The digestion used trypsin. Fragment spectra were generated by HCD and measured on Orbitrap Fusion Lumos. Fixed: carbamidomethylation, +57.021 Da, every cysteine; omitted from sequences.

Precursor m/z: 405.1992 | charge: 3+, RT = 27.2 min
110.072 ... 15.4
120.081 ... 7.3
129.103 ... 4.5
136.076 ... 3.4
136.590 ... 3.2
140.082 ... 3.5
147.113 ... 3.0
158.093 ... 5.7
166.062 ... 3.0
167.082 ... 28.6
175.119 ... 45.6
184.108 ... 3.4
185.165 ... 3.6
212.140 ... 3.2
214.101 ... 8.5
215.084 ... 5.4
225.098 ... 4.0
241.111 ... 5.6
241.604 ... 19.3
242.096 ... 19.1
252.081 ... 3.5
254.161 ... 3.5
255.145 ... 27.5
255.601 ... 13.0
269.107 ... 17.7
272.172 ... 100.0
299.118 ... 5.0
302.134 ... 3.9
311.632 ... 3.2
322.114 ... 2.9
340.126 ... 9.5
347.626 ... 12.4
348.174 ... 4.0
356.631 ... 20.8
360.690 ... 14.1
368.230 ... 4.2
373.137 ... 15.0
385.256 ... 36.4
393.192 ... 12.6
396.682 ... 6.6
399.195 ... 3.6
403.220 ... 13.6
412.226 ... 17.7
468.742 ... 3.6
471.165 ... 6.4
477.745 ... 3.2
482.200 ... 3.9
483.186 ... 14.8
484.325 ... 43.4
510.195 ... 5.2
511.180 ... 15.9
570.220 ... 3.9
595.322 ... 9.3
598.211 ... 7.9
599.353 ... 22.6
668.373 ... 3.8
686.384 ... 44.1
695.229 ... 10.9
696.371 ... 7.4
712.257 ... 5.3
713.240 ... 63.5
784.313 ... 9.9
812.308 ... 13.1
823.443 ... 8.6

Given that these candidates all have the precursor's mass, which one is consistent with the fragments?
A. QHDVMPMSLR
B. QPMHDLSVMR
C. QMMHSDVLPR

Select C (QMMHSDVLPR). Totals of matched b and y ions: 1 for A, 2 for B and 10 for C.

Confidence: high, 99%
Fragment assignments: {"imm. H": 110.072, "y2++": 136.590, "y1-NH3+": 158.093, "y1+": 175.119, "HS internal": 225.098, "MH-CO internal": 241.111, "b2-H2O+": 242.096, "y2-H2O+": 254.161, "y2-NH3+": 255.145, "b4-H2O++": 255.601, "MH internal": 269.107, "y2+": 272.172, "b5-H2O++": 299.118, "SDV internal": 302.134, "HSD-H2O internal": 322.114, "HSD internal": 340.126, "b6-H2O++": 356.631, "y3-NH3+": 368.230, "b3-H2O+": 373.137, "y3+": 385.256, "p-H2O+++": 399.195, "y7-H2O++": 403.220, "y7++": 412.226, "y8-H2O++": 468.742, "MHSD internal": 471.165, "y8++": 477.745, "y4+": 484.325, "b4-H2O+": 510.195, "b4-NH3+": 511.180, "b5-NH3+": 598.211, "y5+": 599.353, "y6-H2O+": 668.373, "y6+": 686.384, "b6-H2O+": 712.257, "b6-NH3+": 713.240, "b7-NH3+": 812.308, "y7+": 823.443}